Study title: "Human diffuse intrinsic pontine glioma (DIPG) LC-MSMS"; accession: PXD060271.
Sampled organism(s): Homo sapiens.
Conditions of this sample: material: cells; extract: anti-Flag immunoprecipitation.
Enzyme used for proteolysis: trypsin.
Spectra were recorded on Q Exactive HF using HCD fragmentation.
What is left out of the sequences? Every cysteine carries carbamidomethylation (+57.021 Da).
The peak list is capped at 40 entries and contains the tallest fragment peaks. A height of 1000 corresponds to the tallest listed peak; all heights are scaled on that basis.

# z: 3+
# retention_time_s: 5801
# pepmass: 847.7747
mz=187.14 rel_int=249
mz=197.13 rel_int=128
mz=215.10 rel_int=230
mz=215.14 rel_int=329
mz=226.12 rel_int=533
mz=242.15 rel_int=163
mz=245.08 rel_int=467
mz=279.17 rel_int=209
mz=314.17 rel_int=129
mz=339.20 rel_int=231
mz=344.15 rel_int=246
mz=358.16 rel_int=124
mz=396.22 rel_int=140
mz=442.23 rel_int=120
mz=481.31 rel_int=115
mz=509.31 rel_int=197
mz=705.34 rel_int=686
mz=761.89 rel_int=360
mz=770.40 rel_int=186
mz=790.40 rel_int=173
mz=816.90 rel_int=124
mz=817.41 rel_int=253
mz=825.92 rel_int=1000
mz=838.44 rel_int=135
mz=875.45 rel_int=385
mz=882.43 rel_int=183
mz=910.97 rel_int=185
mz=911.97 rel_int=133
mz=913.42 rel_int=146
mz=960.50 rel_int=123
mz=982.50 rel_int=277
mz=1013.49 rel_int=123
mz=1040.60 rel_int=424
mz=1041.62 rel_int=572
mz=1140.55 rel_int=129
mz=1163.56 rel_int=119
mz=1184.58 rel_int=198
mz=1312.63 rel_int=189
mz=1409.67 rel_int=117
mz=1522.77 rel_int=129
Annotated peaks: 279.17 is y(2) | 396.22 is b(4) | 481.31 is a(5) | 509.31 is b(5) | 790.40 is b(16)^2 | 817.41 is y(14)^2 | 910.97 is b(18)^2 | 960.50 is b(19)^2
Ranking:
1. GLPQLGTLGAGNHYAEIQVVDEIF (confidence 0.90)
PTMs: none
Molecular formula: C115H177N29O36
Cleavages seen: 7 of 23
Protein match: RNA-splicing ligase RtcB homolog (RTCB, Q9Y3I0)
Neutral mass: 2540.302 Da
Specificity: one end was not made by the enzyme
Residues the ladder does not order: G1-Q4, G6-A10, G11-E16, I17-Q18, V20-E22, I23-F24